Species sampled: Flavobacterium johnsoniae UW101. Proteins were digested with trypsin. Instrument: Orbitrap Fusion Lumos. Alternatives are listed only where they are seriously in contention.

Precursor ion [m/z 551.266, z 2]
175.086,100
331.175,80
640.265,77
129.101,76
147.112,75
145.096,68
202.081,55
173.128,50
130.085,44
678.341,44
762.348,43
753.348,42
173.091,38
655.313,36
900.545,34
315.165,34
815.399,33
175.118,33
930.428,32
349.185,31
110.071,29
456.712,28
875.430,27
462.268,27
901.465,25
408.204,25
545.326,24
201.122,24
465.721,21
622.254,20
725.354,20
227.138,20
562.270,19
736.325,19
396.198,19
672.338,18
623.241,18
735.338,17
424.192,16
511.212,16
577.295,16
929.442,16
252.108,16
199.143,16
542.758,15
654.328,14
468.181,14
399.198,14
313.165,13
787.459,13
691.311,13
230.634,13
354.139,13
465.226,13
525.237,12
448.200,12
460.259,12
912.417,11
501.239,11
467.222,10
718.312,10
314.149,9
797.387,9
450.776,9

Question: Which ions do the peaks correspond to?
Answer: 147.11 y1 +K | 349.19 y2 +W(ox) | 462.27 y3 +I | 577.30 y4 +D | 678.34 y5 +T | 815.40 y6 +H | 408.20 y6^2 | 929.44 y7 +N | 465.23 y7^2 | 173.09 b2 +TA | 424.19 b4 +NH | 525.24 b5 +T | 640.27 b6 +D | 753.35 b7 +I | 129.10 y1-18 | 130.09 y1-17 | 331.18 y2-18 | 797.39 y6-18 | 399.20 y6-18^2 | 912.42 y7-17 | 456.71 y7-17^2 | 622.25 b6-18 | 623.24 b6-17 | 735.34 b7-18 | 736.33 b7-17 | 145.10 a2 | 396.20 a4 | 725.35 a7 | 542.76 parent-17^2 | 252.11 internal NH | 354.14 internal HTD | 467.22 internal HTDI | 468.18 internal NHTD | 110.07 imm(H)

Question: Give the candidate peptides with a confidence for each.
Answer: TANHTDIW(ox)K (prob. 90%)

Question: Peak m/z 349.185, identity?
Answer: The ion observed at m/z 349.185 is y2. It represents the last 2 residues (WK), charge 1+.

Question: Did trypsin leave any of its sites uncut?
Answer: Missed sites: 0.